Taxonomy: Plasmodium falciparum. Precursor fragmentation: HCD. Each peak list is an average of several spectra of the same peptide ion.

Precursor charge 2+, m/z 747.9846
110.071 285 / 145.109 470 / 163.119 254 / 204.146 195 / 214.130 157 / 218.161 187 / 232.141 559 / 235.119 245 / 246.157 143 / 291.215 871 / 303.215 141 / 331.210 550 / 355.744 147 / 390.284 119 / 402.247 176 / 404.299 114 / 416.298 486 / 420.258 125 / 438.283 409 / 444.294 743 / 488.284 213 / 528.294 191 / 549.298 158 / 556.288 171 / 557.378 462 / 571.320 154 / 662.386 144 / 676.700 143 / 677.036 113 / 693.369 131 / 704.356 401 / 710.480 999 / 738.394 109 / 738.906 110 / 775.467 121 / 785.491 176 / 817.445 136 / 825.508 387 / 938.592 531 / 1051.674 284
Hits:
#1 [+144.1021]-SVIILDK[+144.1021]FK[+144.1021]: confident, 99%
Chemical formula: C63[13C]9H123N14[15N]3O16 | Intensity explained: 63%
Ions assigned: 710.480 y3 | 291.215 y1 | 444.294 b3 | 232.141 b1 | 331.210 b2 | 938.592 y5 | 416.298 a3 | 145.109 tag ion | 557.378 b4 | 438.283 y2 | 825.508 y4 | 1051.674 y6 | 204.146 a1 | 785.491 b6 | 303.215 a2